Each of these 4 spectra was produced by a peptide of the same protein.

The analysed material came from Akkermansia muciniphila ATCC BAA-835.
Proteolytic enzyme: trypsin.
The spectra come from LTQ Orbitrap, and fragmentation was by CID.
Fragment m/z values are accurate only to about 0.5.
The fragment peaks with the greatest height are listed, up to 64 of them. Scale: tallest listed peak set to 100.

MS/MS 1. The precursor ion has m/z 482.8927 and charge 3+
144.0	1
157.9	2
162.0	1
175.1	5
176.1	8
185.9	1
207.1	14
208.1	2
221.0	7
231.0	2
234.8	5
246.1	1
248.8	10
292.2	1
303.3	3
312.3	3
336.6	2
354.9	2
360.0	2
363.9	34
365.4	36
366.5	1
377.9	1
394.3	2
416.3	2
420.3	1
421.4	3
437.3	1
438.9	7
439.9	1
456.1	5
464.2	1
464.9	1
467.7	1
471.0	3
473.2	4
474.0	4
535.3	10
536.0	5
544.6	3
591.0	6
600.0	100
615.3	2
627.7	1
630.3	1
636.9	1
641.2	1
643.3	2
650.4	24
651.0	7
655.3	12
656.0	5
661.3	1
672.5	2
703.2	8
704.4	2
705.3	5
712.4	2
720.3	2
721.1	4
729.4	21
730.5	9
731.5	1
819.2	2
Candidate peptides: {"FTELDDEREHR": "99%"}
Fragment matches: 175.1 y1; 248.8 b2; 363.9 y5^2+; 473.2 b4-H2O; 535.3 y8^2+; 600.0 y9^2+; 650.4 y10^2+; 703.2 b6-H2O; 704.4 b6-H2O 13C; 721.1 b6

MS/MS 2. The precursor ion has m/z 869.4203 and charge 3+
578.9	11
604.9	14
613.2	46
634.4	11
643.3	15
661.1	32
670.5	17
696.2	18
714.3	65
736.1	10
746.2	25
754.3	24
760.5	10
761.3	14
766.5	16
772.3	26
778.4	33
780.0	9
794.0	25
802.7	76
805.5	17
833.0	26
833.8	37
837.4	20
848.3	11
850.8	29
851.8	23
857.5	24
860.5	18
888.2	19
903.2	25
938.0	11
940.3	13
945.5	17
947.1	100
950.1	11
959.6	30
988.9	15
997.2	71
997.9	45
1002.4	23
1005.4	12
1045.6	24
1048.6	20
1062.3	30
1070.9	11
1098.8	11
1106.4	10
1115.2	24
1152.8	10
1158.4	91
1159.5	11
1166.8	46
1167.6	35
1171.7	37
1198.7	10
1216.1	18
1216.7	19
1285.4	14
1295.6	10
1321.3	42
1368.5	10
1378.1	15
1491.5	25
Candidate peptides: {"IC(+57.02)PIETPEGPNIGLINSMC(+57.02)TYAR": "99%"}
Fragment matches: 604.9 b11^2+; 613.2 b5; 643.3 y11^2+; 661.1 b12^2+; 696.2 b6-H2O; 714.3 b6; 746.2 b14^2+; 794.0 b15-H2O^2+; 802.7 b15^2+; 805.5 y14^2+; 833.8 y15^2+; 888.2 y7; 903.2 b17^2+; 940.3 b8; 947.1 y17^2+; 997.9 y18^2+; 1002.4 y8; 1062.3 y19^2+; 1115.2 y9; 1166.8 y21^2+; 1216.7 b22^2+; 1285.4 y11; 1491.5 b14

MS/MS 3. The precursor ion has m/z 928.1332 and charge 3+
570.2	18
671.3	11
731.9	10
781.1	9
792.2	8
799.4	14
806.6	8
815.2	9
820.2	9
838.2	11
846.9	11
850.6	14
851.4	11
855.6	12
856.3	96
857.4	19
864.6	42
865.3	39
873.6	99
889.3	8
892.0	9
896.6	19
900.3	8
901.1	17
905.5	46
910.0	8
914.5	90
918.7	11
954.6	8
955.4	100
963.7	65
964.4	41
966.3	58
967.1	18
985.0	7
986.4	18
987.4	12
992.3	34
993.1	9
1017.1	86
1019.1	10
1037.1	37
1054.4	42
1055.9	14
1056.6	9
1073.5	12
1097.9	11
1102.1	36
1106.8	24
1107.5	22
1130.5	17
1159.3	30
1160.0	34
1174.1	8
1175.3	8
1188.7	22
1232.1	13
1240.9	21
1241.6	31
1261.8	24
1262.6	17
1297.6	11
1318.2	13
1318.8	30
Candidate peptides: {"STLYDGLTGEPFHNPVVVGQTYM(+15.99)LK": "99%"}
Fragment matches: 570.2 y4; 671.3 y5; 781.1 y6-H2O; 799.4 y6; 815.2 b15^2+; 838.2 y7-H2O; 856.3 y7; 857.4 y7 13C; 864.6 b16^2+; 873.6 y15^2+; 905.5 b17-H2O^2+; 914.5 b17^2+; 955.4 y8; 963.7 b18^2+; 966.3 y17^2+; 992.3 b19^2+; 1017.1 y18^2+; 1054.4 y9; 1073.5 y19^2+; 1097.9 b21-H2O^2+; 1102.1 y20^2+; 1106.8 b21^2+; 1160.0 y21^2+; 1188.7 b22^2+; 1241.6 y22^2+; 1297.6 y23^2+; 1318.8 b24^2+

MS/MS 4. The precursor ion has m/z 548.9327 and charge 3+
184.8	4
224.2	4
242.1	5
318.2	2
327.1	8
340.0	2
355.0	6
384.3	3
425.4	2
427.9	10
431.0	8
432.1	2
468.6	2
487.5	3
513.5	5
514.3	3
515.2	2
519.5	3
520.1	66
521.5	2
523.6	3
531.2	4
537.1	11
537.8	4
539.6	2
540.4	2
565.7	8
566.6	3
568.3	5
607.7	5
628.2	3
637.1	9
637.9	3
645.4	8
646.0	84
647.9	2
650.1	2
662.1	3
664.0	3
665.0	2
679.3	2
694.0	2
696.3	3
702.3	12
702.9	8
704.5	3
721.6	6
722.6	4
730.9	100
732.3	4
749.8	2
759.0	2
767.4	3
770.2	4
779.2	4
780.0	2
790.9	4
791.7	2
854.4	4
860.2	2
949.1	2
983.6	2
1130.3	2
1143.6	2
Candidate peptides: {"SPGIC(+57.02)FESAQHLNGK": "99%"}
Fragment matches: 242.1 b3; 327.1 a4; 355.0 b4; 384.3 y7^2+; 427.9 y8^2+; 520.1 y14^3+; 565.7 y10^2+; 568.3 y5; 607.7 b11^2+; 637.1 y11-H2O^2+ or y11-NH3^2+; 646.0 y11^2+; 662.1 b6; 696.3 y6; 702.3 y12^2+; 730.9 y13^2+; 749.8 b14^2+; 767.4 y7; 779.2 y14^2+; 854.4 y8; 1130.3 y10

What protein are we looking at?
DNA-directed RNA polymerase subunit beta (rpoB, B2UQY2).

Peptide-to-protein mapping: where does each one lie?
SPGICFESAQHLNGK (139-153), ICPIETPEGPNIGLINSMCTYAR (492-514), FTELDDEREHR (992-1002), STLYDGLTGEPFHNPVVVGQTYMLK (1139-1163).

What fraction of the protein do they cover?
They cover 74 of 1312 residues (6%).